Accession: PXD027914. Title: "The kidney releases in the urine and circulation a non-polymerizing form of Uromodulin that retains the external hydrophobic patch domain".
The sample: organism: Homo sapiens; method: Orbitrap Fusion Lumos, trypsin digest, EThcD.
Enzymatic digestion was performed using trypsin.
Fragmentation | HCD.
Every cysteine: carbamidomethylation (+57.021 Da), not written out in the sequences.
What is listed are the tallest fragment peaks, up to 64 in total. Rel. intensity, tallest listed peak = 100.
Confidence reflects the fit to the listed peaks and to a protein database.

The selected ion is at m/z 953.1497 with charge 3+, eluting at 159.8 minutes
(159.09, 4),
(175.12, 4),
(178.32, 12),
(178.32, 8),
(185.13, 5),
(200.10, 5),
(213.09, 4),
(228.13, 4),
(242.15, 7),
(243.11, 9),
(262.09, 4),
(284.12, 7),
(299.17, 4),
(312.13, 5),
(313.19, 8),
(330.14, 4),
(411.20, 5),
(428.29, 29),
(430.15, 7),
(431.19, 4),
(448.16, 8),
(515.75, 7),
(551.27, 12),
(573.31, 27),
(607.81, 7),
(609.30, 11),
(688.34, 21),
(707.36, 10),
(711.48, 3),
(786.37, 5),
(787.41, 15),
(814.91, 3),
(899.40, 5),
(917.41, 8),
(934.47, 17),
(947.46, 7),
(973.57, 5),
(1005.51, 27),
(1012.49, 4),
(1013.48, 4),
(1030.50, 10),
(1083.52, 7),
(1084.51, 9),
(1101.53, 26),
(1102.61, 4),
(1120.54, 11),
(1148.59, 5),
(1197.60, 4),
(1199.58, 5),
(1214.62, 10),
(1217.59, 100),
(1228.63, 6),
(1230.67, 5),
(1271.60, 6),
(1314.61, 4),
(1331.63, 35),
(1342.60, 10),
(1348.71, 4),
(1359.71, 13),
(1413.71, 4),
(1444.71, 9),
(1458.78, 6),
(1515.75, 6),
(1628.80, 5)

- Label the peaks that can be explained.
  y1 +R 175.12
y5 573.31
y6 +D 688.34
y7 +V 787.41
y8 +F 934.47
y9 +A 1005.51
y10 +D 1120.54
y11 +P 1217.59
y11^2 609.30
y12 +N 1331.63
y13 +L 1444.71
y14 +A 1515.75
b8 786.37
b9 +M 917.41
b10 +L 1030.50
b11 +A 1101.53
b12 +I 1214.62
b14 +QA 1413.71
y11-H2O 1199.58
y12-NH3 1314.61
b5-H2O 411.20
b9-H2O 899.40
b10-H2O 1012.49
b10-NH3 1013.48
b11-H2O 1083.52
b11-NH3 1084.51
b12-NH3 1197.60
int LA 185.13
int QA 200.10
int PD 213.09
int LN 228.13
int IQ 242.15
int PDA 284.12
int ALN 299.17
int AIQ 313.19
int PDAF 431.19

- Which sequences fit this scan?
  NGGSIQQTMLAIQALNPDAFVDGNINR
How sure: 99%
Other possibilities: none in contention
Probably co-isolated: CTWVEQEFDGLIPALK (2+, m/z 953.47): b2 262.09, y4 428.29, b3 448.16, y7 711.48, y9 973.57, y10 1102.61, y11 1230.67, y12 1359.71, y13 1458.78